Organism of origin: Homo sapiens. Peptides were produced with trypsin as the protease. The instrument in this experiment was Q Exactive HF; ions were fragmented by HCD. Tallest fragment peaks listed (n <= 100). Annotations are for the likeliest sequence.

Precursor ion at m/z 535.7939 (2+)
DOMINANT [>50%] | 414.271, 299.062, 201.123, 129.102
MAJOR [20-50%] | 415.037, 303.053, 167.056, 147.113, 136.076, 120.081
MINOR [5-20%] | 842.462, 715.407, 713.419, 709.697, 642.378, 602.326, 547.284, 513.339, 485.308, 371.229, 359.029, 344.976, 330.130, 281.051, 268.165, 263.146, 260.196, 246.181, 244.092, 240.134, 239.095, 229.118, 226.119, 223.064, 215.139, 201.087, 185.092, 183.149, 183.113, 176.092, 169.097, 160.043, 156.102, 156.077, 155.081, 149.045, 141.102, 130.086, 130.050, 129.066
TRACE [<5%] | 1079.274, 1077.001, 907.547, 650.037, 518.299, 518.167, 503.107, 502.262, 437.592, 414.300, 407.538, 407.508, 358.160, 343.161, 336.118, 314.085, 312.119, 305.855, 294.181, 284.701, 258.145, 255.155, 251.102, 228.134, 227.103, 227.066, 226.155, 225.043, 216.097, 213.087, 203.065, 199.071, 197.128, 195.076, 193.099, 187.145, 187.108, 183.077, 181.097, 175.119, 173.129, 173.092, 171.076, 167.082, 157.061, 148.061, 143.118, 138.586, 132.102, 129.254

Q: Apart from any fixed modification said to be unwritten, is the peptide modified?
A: No, none to report.

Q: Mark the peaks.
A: 147.113 y1+ | 246.181 y2+ | 414.271 y4+ | 513.339 y5+ | 642.378 y6+ | 713.419 y7+ | 842.462 y8+ | 229.118 b2+ | 358.160 b3+ | 129.102 y1-H2O+ | 130.086 y1-NH3+ | 201.123 a2+ | 268.165 internal VPA | 312.119 internal EAE-H2O | 330.130 internal EAE

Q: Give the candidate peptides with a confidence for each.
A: DIEAEVPAVK, 0.99